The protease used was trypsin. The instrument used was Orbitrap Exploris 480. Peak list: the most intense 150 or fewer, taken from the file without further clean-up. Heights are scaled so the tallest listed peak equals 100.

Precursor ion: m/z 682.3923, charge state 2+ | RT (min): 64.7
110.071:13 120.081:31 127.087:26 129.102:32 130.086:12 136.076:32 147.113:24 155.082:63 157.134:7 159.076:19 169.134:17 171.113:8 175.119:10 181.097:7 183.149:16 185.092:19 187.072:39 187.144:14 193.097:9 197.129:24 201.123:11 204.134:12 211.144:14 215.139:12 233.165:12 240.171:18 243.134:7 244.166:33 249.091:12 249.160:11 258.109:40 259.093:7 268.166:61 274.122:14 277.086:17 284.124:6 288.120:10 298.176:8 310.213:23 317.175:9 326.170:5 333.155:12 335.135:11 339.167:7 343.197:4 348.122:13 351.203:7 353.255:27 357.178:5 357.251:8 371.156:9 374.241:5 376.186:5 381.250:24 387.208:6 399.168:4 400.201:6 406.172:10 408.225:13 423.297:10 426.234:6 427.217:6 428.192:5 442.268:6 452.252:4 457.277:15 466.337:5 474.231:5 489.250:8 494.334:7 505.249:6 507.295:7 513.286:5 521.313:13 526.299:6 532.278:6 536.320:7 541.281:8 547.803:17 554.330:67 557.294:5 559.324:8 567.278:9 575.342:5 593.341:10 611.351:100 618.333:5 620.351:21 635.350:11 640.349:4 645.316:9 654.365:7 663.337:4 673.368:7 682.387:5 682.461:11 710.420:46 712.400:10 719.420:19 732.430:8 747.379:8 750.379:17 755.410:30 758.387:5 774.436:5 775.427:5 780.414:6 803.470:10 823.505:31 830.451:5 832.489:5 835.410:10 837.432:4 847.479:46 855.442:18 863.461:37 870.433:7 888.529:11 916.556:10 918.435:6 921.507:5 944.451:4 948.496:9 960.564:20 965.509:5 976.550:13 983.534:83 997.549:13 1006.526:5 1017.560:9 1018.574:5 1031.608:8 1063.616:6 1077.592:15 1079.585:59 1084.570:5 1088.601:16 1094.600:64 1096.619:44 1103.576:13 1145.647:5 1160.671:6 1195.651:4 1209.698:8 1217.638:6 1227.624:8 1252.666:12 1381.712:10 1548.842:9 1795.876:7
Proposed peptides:
#1 GPIIC[+57.0215]LVGPPGVGK, 0.99
Mods: carbamidomethylation on C5
Elemental formula: C62H106N16O16S
Calculated monoisotopic mass: 1362.7693 Da
Mass error: +0.5 ppm
Share of listed intensity explained: 36%
Bonds covered: 10 of 13
Order not fixed by the main ion series: G1-P2, P10-V12
Annotation: 127.09 a2, 129.10 y1-H2O, 130.09 y1-NH3, 147.11 y1, 155.08 b2, 204.13 y2, 240.17 a3, 268.17 b3, 343.20 y4-NH3, 351.20 int. VGPP, 353.26 a4, 381.25 b4, 387.21 int. IIC[+57.0215], 408.23 int. PPGVG, 457.28 y5, 513.29 a5, 541.28 b5, 554.33 y6, 611.35 y7, 654.37 b6, 710.42 y8, 823.51 y9, 983.53 y10, 1079.59 y11-NH3, 1096.62 y11, 1209.70 y12